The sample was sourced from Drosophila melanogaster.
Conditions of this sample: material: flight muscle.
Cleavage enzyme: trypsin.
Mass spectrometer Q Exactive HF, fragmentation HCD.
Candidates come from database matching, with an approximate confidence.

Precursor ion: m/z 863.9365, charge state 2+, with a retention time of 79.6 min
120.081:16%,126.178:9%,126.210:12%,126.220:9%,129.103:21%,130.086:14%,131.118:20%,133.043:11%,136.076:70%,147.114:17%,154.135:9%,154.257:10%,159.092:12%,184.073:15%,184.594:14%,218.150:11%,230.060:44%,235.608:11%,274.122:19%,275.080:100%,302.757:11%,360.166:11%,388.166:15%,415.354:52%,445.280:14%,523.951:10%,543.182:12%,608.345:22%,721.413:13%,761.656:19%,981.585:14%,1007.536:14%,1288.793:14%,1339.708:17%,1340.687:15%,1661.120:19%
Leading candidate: C[+57.0215]NIGDWFLLYQLGK (confident, 99%)
Molecular formula: C81H119N19O21S; Precursor mass error: +2.1 ppm; Share of listed intensity explained: 51%; Bonds covered: 6 of 13; Protein's organism: Drosophila melanogaster; Neutral mass: 1725.858 Da; Residues whose order the peaks leave open: C1-N2, G4-W6, F7-L9, Q11-G13
Annotation: 120.08: imm F, 129.10: y1-H2O, 130.09: y1-NH3, 133.04: a1, 136.08: imm Y, 147.11: y1, 159.09: imm W, 275.08: b2, 360.17: a3, 388.17: b3, 445.28: y4, 543.18: b5-NH3, 608.35: y5, 981.59: y8, 1339.71: y11